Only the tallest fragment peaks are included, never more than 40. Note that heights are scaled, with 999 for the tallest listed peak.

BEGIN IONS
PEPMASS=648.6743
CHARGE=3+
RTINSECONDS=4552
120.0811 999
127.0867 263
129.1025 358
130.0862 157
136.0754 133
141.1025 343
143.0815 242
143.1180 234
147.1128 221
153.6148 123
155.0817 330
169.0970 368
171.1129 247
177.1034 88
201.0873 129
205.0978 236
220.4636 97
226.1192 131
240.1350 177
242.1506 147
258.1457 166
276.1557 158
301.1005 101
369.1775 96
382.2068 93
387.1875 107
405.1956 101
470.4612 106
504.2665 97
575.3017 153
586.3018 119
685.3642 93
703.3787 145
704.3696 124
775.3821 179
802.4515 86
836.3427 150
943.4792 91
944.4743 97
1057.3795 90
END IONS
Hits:
1. FGVSAAVAVAAGPAAEAVEEK	0.99
PTMs: none
Chemical formula: C86H138N22O29
Calculated mass: 1943.0000 Da
Error: +0.5 ppm
Cleavages seen: 10 of 20
Order not fixed by the main ion series: F1-G2, V3-A8, A10-G12, P13-A14, A15-E16
Ion assignments: 120.0811 imm. F, 127.0867 int. GP-CO, 129.1025 y1-H2O, 130.0862 y1-NH3, 141.1025 int. PA-CO, 143.0815 int. AA, 143.1180 int. AV-CO, 147.1128 y1, 155.0817 int. GP, 169.0970 int. PA, 171.1129 int. AV, 177.1034 a2, 201.0873 int. AE, 205.0978 b2, 226.1192 int. AGP, 240.1350 int. PAA, 242.1506 int. AAV, 258.1457 y2-H2O, 276.1557 y2, 369.1775 int. PAAE, 387.1875 y3-H2O, 405.1956 y3, 504.2665 y4, 575.3017 y5, 685.3642 b8-H2O, 703.3787 b8, 775.3821 y7, 802.4515 b9, 943.4792 y9, 944.4743 y9 isotope

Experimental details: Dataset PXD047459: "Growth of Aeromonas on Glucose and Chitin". Species in the dataset: Aeromonas bestiarum and Aeromonas rivuli. Conditions of this sample: strain: DSM 13956; material: culture supernatant (secretome); medium: M9 minimal medium with amorphous chitin 0.5 g/L. Protease used: trypsin. Spectra were recorded on Q Exactive HF using HCD fragmentation.